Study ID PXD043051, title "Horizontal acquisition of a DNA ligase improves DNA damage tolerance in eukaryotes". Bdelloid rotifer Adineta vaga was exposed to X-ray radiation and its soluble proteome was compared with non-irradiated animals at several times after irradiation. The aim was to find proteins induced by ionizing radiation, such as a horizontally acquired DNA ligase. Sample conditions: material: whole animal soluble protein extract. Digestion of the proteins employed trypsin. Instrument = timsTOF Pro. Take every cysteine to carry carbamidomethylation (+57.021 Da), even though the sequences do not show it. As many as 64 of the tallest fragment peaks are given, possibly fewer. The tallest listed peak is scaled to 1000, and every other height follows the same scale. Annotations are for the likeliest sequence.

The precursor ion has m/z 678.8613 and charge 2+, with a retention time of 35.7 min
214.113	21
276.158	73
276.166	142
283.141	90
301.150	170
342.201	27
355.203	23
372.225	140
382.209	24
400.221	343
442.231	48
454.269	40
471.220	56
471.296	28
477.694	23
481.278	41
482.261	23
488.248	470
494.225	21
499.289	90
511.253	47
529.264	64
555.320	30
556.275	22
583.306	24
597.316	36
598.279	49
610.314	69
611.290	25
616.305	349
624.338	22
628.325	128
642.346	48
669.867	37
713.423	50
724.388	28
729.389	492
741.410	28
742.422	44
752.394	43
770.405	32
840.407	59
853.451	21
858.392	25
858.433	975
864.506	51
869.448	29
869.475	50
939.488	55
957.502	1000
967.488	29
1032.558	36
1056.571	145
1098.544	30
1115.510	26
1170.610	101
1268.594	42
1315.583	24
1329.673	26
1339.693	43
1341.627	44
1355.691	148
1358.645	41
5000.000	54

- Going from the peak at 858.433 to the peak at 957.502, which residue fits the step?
  Taking the difference yields 99.069, in agreement with valine (V), residue mass 99.068.

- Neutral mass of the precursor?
  1355.708 Da = 2 × (m/z − 1.00728).

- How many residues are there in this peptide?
  It has 12 residues.

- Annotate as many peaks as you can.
  y2+ = 276.166, b3-H2O+ = 283.141, b3+ = 301.150, int(VEL) = 342.201, a4+ = 372.225, b4-H2O+ = 382.209, b4+ = 400.221, int(NVVE) = 442.231, y4-NH3+ = 471.220, a5+ = 471.296, b5-H2O+ = 481.278, b5-NH3+ = 482.261, y4+ = 488.248, b5+ = 499.289, b6-H2O+ = 610.314, y5+ = 616.305, b6+ = 628.325, a7+ = 713.423, b7-NH3+ = 724.388, y6+ = 729.389, b7+ = 741.410, y7+ = 858.433, b8+ = 869.475, y8-H2O+ = 939.488, y8+ = 957.502, y9+ = 1056.571, y10+ = 1170.610

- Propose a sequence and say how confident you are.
  VSNVVELQPDTR
Estimated probability: 99%